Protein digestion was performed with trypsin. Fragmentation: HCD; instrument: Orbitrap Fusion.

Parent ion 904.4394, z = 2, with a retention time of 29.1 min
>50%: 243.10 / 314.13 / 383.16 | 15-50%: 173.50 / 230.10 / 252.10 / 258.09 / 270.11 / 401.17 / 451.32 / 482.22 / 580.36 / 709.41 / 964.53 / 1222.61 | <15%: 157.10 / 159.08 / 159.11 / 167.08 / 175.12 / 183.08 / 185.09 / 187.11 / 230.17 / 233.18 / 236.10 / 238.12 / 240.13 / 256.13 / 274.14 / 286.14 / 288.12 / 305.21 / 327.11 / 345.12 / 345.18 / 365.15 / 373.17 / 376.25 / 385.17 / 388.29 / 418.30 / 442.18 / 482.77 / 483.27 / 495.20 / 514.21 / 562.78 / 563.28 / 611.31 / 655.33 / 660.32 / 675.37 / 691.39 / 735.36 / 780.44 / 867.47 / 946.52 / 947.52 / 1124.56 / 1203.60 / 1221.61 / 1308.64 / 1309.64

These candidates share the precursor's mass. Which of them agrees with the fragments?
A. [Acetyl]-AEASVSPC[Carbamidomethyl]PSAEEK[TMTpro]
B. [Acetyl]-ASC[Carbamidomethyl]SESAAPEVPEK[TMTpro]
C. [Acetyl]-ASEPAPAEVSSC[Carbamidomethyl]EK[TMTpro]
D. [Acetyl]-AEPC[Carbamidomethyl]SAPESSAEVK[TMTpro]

A, [Acetyl]-AEASVSPC[Carbamidomethyl]PSAEEK[TMTpro]. Count of matched b and y ions: 14 for A, 2 for B, 2 for C and 2 for D.

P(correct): 0.99
Explained peaks: 383.16 is b4-H2O | 243.10 is b2 | 314.13 is b3 | 964.53 is y6 | 451.32 is y1 | 270.11 is int EAS-H2O | 258.09 is int PC[Carbamidomethyl] | 580.36 is y2 | 230.10 is int PC[Carbamidomethyl]-CO | 482.22 is b5-H2O | 401.17 is b4 | 709.41 is y3 | 305.21 is whole tag | 780.44 is y4 | 1221.61 is y8 | 274.14 is int SVS | 345.12 is int SPC[Carbamidomethyl] | 867.47 is y5 | 185.09 is int SP | 157.10 is int SP-CO | 256.13 is int PSA | 1124.56 is y7 | 187.11 is int SV | 238.12 is int PSA-H2O | 385.17 is int PSAE | 514.21 is int PSAEE | 345.18 is int ASVS | 159.08 is int AS | 159.11 is int SV-CO | 373.17 is a4 | 286.14 is a3 | 167.08 is int SP-H2O | 691.39 is y3-H2O | 288.12 is int EAS | 1308.64 is y9 | 327.11 is int SPC[Carbamidomethyl]-H2O | 442.18 is int SPC[Carbamidomethyl]P | 563.28 is y7^2 iso1 | 946.52 is y6-H2O | 562.78 is y7^2 | 1203.60 is y8-H2O | 611.31 is y8^2